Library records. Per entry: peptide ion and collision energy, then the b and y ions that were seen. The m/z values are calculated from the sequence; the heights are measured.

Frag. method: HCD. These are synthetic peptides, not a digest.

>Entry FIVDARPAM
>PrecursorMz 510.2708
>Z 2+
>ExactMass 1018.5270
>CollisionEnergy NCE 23
ProductMz    intensity    assignment
======================================
150.058      4            y1
261.160      44           b2
318.148      3            y3
360.228      6            b3
380.195      5            y7++
400.227      3            b7++
436.737      2            y8++
474.249      3            y4
475.255      4            b4
545.286      12           y5
546.292      3            b5
660.313      28           y6
702.393      4            b6
759.382      100          y7
870.483      2            b8
872.466      3            y8
$$$$

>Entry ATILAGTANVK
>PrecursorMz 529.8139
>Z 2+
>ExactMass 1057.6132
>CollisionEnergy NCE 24
ProductMz    intensity    assignment
======================================
147.113      2            y1
173.092      11           b2
246.181      1            y2
286.176      24           b3
360.224      3            y3
387.229      4            y8++
399.260      21           b4
431.261      5            y4
443.771      16           y9++
470.297      12           b5
494.295      2            y10++
532.309      7            y5
589.330      83           y6
660.367      100          y7
773.452      61           y8
886.536      13           y9
$$$$

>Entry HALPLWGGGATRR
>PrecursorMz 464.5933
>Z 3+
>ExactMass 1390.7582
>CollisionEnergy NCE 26
ProductMz    intensity    assignment
======================================
175.119      6            y1
209.103      43           b2
322.187      16           b3
337.688      5            y7++
430.728      6            y8++
487.270      1            y9++
531.280      5            b11++
532.324      10           b5
535.796      98           y10++
592.338      100          y11++
609.331      2            b12++
627.857      95           y12++
674.369      5            y7
$$$$

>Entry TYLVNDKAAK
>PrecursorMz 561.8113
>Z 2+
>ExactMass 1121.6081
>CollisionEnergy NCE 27
ProductMz    intensity    assignment
======================================
147.113      8            y1
218.150      5            y2
265.118      88           b2
289.187      5            y3
373.214      2            y7++
378.202      35           b3
417.282      11           y4
429.756      54           y8++
477.271      5            b4
511.287      21           y9++
532.309      6            y5
646.352      47           y6
706.341      2            b6
745.420      69           y7
858.504      100          y8
905.473      4            b8
976.510      6            b9
1021.568     2            y9
$$$$

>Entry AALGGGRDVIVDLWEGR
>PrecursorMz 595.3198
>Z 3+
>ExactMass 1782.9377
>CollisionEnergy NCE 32
ProductMz    intensity    assignment
======================================
143.081      11           b2
175.119      4            y1
232.140      10           y2
256.166      4            b3
274.135      2            y4++
313.187      3            b4
330.677      2            y5++
361.183      10           y3
399.217      3            b9++
455.759      1            b10++
547.262      34           y4
562.807      2            b12++
660.346      27           y5
698.358      4            b8
707.875      2            y12++
736.386      17           y13++
764.897      100          y14++
775.373      36           y6
797.426      21           b9
821.439      54           y15++
856.958      9            y16++
874.442      24           y7
910.510      17           b10
987.526      4            y8
1009.579     2            b11
1086.594     2            y9
1124.606     8            b12
1237.690     2            b13
$$$$